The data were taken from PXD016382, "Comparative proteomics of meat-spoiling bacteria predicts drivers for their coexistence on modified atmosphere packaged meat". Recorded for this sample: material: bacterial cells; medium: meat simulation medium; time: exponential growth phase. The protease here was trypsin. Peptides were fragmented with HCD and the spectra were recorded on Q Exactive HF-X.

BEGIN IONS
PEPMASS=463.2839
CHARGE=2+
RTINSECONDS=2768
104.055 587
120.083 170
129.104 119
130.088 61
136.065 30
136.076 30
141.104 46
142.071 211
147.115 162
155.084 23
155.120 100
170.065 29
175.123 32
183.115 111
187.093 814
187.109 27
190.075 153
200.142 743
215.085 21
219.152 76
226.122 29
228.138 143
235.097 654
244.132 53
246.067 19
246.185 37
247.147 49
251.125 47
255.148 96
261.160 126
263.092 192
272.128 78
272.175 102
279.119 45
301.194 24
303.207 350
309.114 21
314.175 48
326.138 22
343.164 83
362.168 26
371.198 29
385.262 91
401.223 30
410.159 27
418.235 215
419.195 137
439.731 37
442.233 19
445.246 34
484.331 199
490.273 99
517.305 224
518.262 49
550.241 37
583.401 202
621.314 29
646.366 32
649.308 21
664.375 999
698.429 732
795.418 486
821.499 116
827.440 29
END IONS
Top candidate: NIDVVIPR
Assignment confidence: confident, 99%
Lower-ranked matches: none found
PTMs: none; Calculated mass: 924.5393 Da; Explained intensity: 26%; Protein's organism: Brochothrix thermosphacta; Observed mass: 924.553 Da; Residues whose order the peaks leave open: N1-I2
Peak labels: 175.12 [y1], 200.14 [a2], 228.14 [b2], 255.15 [y2-NH3], 272.18 [y2], 314.18 [internal DVV], 326.14 [b3-NH3], 343.16 [b3], 385.26 [y3], 442.23 [b4], 484.33 [y4], 583.40 [y5], 698.43 [y6]
Apparently also in the isolation window: MMFVDGVK, 2+, precursor 463.73. Ions: 147.12 [y1], 246.19 [y2], 263.09 [b2], 303.21 [y3], 410.16 [b3], 418.24 [y4], 517.31 [y5], 664.38 [y6], 795.42 [y7]